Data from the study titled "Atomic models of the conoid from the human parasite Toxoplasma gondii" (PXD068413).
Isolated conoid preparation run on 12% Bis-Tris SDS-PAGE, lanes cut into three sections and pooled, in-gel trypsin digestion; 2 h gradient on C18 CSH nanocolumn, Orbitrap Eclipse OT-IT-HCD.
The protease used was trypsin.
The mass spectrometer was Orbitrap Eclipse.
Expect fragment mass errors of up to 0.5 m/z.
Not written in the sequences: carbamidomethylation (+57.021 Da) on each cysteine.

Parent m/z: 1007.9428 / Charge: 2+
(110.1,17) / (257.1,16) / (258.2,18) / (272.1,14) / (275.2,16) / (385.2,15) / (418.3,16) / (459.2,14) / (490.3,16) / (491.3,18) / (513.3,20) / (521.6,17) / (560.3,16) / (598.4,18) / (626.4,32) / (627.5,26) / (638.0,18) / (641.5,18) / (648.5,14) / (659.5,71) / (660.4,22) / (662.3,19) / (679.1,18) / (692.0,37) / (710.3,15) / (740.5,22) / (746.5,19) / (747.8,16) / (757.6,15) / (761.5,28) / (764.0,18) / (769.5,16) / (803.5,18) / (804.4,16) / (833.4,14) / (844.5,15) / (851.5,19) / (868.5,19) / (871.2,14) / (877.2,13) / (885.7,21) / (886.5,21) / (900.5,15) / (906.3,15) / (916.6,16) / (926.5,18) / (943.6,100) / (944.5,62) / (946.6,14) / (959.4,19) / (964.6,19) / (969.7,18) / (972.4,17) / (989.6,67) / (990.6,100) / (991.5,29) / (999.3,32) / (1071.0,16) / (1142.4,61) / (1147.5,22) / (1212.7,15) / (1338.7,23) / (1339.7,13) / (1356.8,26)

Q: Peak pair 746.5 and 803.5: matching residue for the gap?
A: A residue mass of 57.0, that of glycine (G), matches the observed gap of 57.0.

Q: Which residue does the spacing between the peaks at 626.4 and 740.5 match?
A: The gap equals 114.1 and corresponds to asparagine (N), which has a residue mass of 114.0.

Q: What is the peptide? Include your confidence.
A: IMDEHNQTQDGSPGTEQK
Assignment confidence: almost certain, 99%
Could also be: none close

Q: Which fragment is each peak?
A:
- imm. H, 110.1
- y2, 275.2
- a5, 598.4
- b5, 626.4
- y6-H2O, 641.5
- y6, 659.5
- y6 M+1, 660.4
- b12++, 679.1
- b6, 740.5
- y7, 746.5
- y14++, 764.0
- y8, 803.5
- b7-NH3, 851.5
- b7, 868.5
- y9-H2O, 900.5
- b8, 969.7
- precursor-H2O++, 999.3
- y11, 1147.5
- b10, 1212.7
- b12-H2O, 1338.7
- b12-H2O M+1, 1339.7
- b12, 1356.8